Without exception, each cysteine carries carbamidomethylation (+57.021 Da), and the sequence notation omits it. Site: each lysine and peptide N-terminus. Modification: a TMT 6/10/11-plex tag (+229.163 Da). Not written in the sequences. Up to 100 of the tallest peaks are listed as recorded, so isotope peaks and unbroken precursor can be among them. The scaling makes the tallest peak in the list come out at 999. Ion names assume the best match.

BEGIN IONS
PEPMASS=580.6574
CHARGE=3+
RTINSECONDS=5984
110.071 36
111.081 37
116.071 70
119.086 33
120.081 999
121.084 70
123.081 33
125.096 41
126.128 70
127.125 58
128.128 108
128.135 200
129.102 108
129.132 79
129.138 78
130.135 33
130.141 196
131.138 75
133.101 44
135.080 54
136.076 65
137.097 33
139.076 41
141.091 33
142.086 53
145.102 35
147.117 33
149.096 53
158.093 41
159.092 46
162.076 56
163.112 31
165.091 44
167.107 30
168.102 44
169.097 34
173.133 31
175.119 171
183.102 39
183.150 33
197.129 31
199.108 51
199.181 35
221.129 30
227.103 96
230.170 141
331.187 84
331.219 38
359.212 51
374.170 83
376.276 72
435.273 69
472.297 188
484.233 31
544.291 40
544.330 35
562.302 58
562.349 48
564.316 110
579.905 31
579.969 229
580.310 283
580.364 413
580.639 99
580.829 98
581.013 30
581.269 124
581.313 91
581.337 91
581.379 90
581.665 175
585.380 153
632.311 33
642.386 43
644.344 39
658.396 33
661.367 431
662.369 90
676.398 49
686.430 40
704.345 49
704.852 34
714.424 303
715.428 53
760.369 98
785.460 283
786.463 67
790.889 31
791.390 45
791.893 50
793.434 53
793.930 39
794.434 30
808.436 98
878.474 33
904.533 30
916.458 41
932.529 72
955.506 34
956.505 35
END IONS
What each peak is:
120.081  imm. F
121.084  imm. F isotope
126.128  reporter ion
127.125  reporter ion
128.128  reporter ion
128.135  reporter ion
129.132  reporter ion
129.138  reporter ion
130.135  reporter ion
130.141  reporter ion
131.138  reporter ion
158.093  y1-NH3
175.119  y1
199.108  internal PE-CO
227.103  internal PE
230.170  tag ion
331.187  y5++
331.219  a1
359.212  b1
374.170  internal FPE
435.273  y3
472.297  b2
564.316  y4
585.380  b3
644.344  y5-NH3
661.367  y5
662.369  y5 isotope
686.430  a4
714.424  b4
715.428  b4 isotope
785.460  b5
786.463  b5 isotope
808.436  y6
904.533  a6
932.529  b6
955.506  y7
956.505  y7 isotope
Best hit: ELIEAFFPEFIR (confident, 99%)
Molecular formula: C82[13C]4H127N16[15N]O21 | Calculated mass: 1738.9497 Da | Error: +0.4 ppm | Share of listed intensity explained: 55% | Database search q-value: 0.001

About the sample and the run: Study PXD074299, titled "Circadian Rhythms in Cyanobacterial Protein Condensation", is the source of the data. Derived from Synechococcus elongatus PCC 7942 = FACHB-805. Sample conditions: strain: PCC 7942; time: dawn; extract: insoluble pellet fraction. The peptides result from digestion with trypsin. Acquisition: HCD on Orbitrap Fusion Lumos.